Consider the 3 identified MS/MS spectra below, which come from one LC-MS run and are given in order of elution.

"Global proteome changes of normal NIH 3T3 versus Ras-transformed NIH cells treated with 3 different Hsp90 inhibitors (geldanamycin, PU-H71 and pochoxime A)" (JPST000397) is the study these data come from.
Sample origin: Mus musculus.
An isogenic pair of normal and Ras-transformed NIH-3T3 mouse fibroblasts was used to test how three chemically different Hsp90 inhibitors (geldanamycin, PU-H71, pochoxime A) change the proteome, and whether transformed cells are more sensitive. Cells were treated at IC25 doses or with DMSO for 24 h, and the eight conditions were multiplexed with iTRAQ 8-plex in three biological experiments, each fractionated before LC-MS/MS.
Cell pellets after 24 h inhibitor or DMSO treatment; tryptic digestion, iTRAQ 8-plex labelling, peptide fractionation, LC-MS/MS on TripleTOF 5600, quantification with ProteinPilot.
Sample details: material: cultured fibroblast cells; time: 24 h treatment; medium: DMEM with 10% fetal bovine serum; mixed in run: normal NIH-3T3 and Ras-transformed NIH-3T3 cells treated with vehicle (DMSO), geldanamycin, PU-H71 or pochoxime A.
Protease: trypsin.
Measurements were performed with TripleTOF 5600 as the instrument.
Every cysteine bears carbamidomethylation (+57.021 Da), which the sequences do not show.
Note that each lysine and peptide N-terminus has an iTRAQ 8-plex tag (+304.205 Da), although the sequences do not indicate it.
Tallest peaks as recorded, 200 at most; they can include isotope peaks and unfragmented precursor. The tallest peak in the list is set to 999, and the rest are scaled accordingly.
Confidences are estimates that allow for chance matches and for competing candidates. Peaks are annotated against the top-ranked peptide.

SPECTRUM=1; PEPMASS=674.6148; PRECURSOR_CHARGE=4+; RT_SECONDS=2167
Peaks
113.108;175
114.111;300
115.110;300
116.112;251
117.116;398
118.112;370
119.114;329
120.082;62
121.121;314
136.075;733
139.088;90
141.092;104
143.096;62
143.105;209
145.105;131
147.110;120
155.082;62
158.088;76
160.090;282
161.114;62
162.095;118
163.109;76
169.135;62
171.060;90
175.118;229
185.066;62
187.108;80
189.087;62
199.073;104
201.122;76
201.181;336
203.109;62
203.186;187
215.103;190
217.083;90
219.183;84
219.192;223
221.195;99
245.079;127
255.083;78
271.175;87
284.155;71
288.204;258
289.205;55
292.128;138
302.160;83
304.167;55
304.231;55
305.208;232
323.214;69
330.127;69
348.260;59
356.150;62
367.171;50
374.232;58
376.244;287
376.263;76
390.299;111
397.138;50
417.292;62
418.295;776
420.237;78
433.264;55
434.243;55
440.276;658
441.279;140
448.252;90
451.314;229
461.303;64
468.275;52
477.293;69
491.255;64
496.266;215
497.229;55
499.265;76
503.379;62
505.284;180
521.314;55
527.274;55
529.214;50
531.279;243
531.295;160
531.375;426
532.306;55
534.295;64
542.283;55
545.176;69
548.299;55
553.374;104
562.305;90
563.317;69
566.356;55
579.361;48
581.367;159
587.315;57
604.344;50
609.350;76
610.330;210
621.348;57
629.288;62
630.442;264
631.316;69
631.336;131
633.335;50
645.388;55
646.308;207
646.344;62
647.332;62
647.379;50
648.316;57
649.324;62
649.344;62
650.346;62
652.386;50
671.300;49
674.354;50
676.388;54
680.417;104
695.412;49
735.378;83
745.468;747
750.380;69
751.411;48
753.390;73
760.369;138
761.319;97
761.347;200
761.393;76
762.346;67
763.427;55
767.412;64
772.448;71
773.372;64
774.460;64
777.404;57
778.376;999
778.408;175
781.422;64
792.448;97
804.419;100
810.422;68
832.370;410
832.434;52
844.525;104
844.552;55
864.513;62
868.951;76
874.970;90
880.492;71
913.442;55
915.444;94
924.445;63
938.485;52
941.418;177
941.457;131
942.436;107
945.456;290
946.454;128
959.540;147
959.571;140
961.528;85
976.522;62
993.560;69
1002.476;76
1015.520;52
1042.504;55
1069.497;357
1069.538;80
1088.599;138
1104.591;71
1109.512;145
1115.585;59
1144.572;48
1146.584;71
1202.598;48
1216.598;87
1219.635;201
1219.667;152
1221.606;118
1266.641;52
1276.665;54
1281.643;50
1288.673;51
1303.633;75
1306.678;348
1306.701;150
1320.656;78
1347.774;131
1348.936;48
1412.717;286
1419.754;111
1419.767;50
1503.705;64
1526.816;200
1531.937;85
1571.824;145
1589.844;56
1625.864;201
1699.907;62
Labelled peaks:
y1	175.118
y4	864.513
y5	993.560
y7	1219.667
y7++	610.330
y8	1306.701
y9	1419.754
y11++	804.419
y12++	868.951
b1	418.295
b2	531.375
b3	630.442
b4	745.468
b5	844.525
b6	959.571
b7	1088.599
b9	1276.665
y1-NH3	158.088
y5-NH3	976.522
y6-H2O	1104.591
y8-H2O	1288.673
y11-H2O	1589.844
a1	390.299
a2	503.379
internal DVD	330.127
whole tag	305.208
reporter	113.108
reporter	114.111
reporter	115.110
reporter	116.112
reporter	117.116
reporter	118.112
reporter	119.114
reporter	121.121
Peptide matches:
1. LLVDVDESTLSPEEQKER (0.99)
Monoisotopic mass: 2694.4537 Da

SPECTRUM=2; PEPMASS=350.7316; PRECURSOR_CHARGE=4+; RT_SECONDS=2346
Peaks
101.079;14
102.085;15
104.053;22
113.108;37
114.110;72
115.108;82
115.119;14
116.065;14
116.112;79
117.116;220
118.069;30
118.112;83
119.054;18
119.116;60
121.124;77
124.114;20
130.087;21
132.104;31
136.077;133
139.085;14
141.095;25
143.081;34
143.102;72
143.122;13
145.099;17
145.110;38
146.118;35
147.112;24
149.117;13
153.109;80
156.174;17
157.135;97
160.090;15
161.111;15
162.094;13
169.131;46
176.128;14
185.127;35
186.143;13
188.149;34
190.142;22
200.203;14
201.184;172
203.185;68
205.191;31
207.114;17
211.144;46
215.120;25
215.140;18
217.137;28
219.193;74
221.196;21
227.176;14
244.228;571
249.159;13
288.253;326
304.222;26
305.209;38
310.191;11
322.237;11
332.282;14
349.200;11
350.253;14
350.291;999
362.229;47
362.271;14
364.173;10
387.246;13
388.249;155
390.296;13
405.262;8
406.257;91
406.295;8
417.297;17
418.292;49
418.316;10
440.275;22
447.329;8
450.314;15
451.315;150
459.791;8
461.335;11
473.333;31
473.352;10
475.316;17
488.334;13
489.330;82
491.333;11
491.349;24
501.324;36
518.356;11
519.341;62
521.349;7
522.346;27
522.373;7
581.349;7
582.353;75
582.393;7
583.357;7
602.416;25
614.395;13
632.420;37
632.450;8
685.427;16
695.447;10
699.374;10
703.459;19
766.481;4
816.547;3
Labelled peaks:
y1	451.315
y2	522.346
y3	685.427
b1	418.292
b2	489.330
b3	602.416
a1	390.296
a2	461.335
immonium Y	136.077
whole tag	305.209
reporter	113.108
reporter	114.110
reporter	115.108
reporter	115.119
reporter	116.112
reporter	117.116
reporter	118.112
reporter	119.116
Peptide matches:
1. LAILYAK (0.90)
Monoisotopic mass: 1398.9060 Da

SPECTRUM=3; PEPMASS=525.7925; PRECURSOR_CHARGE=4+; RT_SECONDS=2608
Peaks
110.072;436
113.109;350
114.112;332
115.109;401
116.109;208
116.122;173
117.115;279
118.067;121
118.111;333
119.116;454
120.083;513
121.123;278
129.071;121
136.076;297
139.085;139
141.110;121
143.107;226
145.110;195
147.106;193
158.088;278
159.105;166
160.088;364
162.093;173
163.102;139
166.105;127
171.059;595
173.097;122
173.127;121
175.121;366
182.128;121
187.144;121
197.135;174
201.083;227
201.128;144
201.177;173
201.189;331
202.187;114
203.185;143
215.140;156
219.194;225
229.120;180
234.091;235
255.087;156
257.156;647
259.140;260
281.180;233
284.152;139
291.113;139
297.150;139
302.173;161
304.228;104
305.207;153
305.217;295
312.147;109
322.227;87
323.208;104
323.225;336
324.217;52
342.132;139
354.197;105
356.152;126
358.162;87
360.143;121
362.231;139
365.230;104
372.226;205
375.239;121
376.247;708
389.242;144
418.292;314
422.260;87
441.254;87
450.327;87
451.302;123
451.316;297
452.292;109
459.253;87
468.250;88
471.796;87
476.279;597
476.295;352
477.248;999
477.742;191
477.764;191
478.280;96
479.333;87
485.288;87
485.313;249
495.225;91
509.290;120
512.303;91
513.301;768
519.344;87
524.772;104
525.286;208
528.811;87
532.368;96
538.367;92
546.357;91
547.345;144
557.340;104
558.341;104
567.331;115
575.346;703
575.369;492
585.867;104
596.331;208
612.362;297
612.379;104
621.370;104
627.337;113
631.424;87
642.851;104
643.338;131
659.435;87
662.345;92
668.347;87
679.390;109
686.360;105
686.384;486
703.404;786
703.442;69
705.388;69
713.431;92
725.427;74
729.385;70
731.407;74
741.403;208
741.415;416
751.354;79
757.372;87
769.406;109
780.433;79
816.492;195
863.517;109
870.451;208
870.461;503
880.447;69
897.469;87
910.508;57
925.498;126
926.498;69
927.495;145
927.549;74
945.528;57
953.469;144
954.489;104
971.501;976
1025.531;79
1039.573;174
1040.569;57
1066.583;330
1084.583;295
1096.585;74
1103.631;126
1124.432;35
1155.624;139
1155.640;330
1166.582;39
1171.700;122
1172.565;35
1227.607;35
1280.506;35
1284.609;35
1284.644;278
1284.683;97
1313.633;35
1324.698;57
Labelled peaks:
y1	175.121
y3	389.242
y4	476.279
y5	575.346
y6	703.404
y7	816.492
y8	945.528
b1	376.247
b2	513.301
b2++	257.156
b3	612.379
b4	741.415
b5	870.461
b6	971.501
b7	1084.583
b8	1155.624
y2-NH3	259.140
y3-NH3	372.226
y4-NH3	459.253
y5-H2O	557.340
y6-NH3	686.384
b6-H2O++	477.248
b7-H2O	1066.583
a2	485.313
internal AE	201.083
immonium H	110.072
reporter	113.109
reporter	114.112
reporter	115.109
reporter	116.109
reporter	116.122
reporter	117.115
reporter	118.111
reporter	119.116
reporter	121.123
Peptide matches:
1. AHVEETLAEIQVSLTR (0.99)
Monoisotopic mass: 2099.1529 Da